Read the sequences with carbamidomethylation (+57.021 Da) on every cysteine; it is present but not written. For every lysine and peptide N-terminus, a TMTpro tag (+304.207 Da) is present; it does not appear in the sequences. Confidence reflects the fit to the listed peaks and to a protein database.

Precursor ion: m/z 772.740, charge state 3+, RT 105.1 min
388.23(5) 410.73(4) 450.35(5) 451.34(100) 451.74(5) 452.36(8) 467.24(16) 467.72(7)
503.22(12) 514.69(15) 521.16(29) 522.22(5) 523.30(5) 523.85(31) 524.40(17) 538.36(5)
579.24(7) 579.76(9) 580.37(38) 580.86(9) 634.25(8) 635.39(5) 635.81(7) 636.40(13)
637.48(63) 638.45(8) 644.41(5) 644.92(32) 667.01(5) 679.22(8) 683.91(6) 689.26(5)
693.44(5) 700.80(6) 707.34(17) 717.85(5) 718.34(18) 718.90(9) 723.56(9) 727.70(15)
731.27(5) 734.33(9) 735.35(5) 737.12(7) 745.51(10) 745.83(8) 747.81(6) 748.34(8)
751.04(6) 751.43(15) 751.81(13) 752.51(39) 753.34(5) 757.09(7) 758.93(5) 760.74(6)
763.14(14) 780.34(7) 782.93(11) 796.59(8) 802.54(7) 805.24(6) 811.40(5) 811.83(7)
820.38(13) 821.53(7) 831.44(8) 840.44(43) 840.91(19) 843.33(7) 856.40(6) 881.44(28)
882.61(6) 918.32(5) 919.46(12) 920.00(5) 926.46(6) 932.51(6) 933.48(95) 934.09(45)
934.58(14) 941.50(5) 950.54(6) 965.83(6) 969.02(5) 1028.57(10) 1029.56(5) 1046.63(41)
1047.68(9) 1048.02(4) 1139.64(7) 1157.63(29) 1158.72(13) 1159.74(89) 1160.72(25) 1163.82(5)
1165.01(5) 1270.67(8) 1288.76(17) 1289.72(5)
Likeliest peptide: MGPTELLIEM[+15.9949]EDWK
Conf.: 0.99
Mods: oxidation on M10 | Monoisotopic mass: 2315.2038 Da | Matched intensity: 56% | Backbone bonds with an ion: 8 of 13 | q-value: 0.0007
Fragment ions: 451.34 y1, 933.48 b13 2+ or b6, 1159.74 b8, 637.48 y2, 840.44 b12 2+, 1046.63 b7, 752.51 y3, 580.37 b8 2+, 644.92 b9 2+, 523.85 b7 2+, 1157.63 y6, 881.44 y4, 1160.72 b8 iso1, 718.34 b10 2+, 1288.76 b9, 1158.72 y6 iso1, 820.38 b5, 782.93 b11 2+, 1028.57 y5, 1047.68 b7 iso1, 638.45 y2 iso1, 831.44 b12-H2O 2+, 1270.67 y7, 821.53 b5 iso1, 882.61 y4 iso1, 1029.56 y5 iso1, 1289.72 b9 iso1, 753.34 y3 iso1

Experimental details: Biological source: Macaca mulatta. Adult male rhesus macaques consumed daily THC edibles with stepwise dose increases, then stopped THC; each animal served as its own control. Seminal fluid was sampled before THC, at moderate and heavy THC doses, and after discontinuation, and compared by TMT quantitative proteomics. Sample conditions: run type: fraction series; material: seminal fluid; mixed conditions: pre-THC, moderate THC, heavy THC and post-discontinuation samples plus pooled reference. The protease here was trypsin. Acquisition was done on Orbitrap Fusion. Fragment m/z values are accurate only to about 0.5.